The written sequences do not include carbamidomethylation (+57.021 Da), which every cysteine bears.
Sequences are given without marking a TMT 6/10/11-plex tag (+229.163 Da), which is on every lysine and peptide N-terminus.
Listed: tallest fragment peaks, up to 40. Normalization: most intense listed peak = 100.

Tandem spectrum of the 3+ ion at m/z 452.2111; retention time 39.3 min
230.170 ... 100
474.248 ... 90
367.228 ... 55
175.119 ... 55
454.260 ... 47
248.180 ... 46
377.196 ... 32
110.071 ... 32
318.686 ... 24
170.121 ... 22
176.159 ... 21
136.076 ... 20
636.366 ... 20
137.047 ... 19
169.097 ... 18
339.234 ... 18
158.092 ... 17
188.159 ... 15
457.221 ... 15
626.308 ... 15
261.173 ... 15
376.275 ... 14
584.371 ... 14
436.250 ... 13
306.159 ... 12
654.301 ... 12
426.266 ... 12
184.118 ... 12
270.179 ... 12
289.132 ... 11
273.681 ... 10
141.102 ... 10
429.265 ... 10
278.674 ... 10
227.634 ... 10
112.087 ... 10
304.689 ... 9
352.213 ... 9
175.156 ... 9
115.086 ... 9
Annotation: 110.071: imm. H, 112.087: imm. R-NH3, 141.102: int(PA-CO), 158.092: y1-NH3, 169.097: int(PA), 175.119: y1, 184.118: b1++, 227.634: b2++, 230.170: cleaved tag, 289.132: y2-NH3, 306.159: y2, 318.686: b4-H3PO4++, 339.234: a1, 367.228: b1, 377.196: y3, 426.266: a2, 436.250: b2-H2O, 454.260: b2, 457.221: y4-NH3, 474.248: y4, 636.366: b4-H3PO4
Call: HSIS[Phospho]M[Oxidation]PAMR, very strong
Modifications: phosphorylation on S4 and oxidation on M5 | Molecular formula: C50[13C]4H93N15[15N]O18PS2 | Precursor error: -1.7 ppm | Matched intensity: 68% | Cleavages seen: 6 of 8 | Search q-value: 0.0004 | Order not fixed by the main ion series: I3-M5

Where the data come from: Species: Homo sapiens. Conditions of this sample: strain: KKU-213; material: biliary tract cancer cells; extract: IMAC phosphopeptide enrichment. Cleavage enzyme: trypsin. Note that the instrument was Q Exactive.